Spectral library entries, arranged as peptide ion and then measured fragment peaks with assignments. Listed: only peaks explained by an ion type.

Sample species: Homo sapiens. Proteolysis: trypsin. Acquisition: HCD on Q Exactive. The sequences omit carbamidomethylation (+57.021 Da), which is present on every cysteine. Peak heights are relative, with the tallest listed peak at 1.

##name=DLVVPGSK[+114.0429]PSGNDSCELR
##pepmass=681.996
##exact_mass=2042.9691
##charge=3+
133.043:0.070 (Imm-C(cam))
155.082:0.043 (int PG)
175.119:0.080 (y1)
201.124:0.530 (a2)
229.119:1.000 (b2)
242.114:0.031 (int PGS)
288.203:0.103 (y2)
328.187:0.696 (b3)
330.177:0.028 (int SK[+114.0429])
369.187:0.038 (int GSK[+114.0429]-H2O)
387.200:0.059 (int GSK[+114.0429])
427.257:0.042 (b4)
484.253:0.267 (int PGSK[+114.0429])
567.748:0.047 (y10++)
577.277:0.035 (y4)
664.311:0.138 (y5)
688.816:0.042 (y11++)
779.340:0.034 (y6)
800.362:0.061 (y14-H2O++)
800.865:0.071 (y14-H2O++ 13C)
809.370:0.481 (y14++)
858.905:0.048 (y15++)
950.403:0.033 (y8)
1037.434:0.034 (y9)
1134.487:0.462 (y10)
Probability correct: 0.99

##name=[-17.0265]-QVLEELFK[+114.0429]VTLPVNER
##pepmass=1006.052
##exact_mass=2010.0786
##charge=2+
101.072:0.021 (Imm-Q)
102.056:0.042 (Imm-E)
120.081:0.113 (Imm-F)
169.134:0.026 (int PV-CO)
173.129:0.034 (int VT-CO)
175.119:0.176 (y1)
187.144:0.037 (int TL-CO)
197.129:0.040 (int PV)
201.124:0.037 (int VT)
215.139:0.049 (int TL)
241.082:0.055 (int EE-H2O)
243.134:0.283 (int LE)
259.093:0.358 (int EE)
296.197:0.047 (a3)
304.162:0.033 (y2)
311.172:0.028 (int PVN)
324.192:0.280 (b3)
342.215:0.054 (int K[+114.0429]V)
354.166:0.068 (int LEE-H2O)
372.177:0.426 (int LEE)
390.215:0.035 (int FK[+114.0429])
401.179:0.034 (y3-NH3)
418.205:0.072 (y3)
425.240:0.026 (a4)
443.264:0.032 (int K[+114.0429]VT)
453.236:0.256 (b4)
485.260:0.028 (int LEEL)
489.283:0.060 (int FK[+114.0429]V)
503.299:0.058 (int LFK[+114.0429])
517.275:0.028 (y4)
556.348:0.057 (int K[+114.0429]VTL)
564.268:0.030 (b5-H2O)
582.279:0.364 (b5)
585.339:0.023 (y9++)
597.301:0.066 (y5-NH3)
602.371:0.032 (int LFK[+114.0429]V)
614.328:1.000 (y5)
658.872:0.024 (y10++)
677.353:0.023 (b6-H2O)
695.363:0.130 (b6)
727.412:0.200 (y6)
828.460:0.546 (y7)
842.430:0.027 (b7)
927.529:0.426 (y8)
1169.668:0.224 (y9)
1316.736:0.150 (y10)
1429.820:0.040 (y11)
Probability correct: 0.99

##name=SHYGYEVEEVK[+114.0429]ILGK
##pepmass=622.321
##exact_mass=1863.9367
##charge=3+
102.056:1.000 (Imm-E)
110.072:0.934 (Imm-H)
129.103:0.792 (y1-H2O)
130.087:0.368 (y1-NH3)
136.076:0.699 (Imm-Y)
147.113:0.611 (y1)
204.135:0.971 (y2)
225.099:0.907 (b2)
317.219:0.427 (y3)
388.162:0.418 (b3)
430.304:0.293 (y4)
608.249:0.329 (b5)
672.443:0.445 (y5)
737.291:0.761 (b6)
771.511:0.225 (y6)
836.359:0.282 (b7)
900.554:0.250 (y7)
Probability correct: 0.99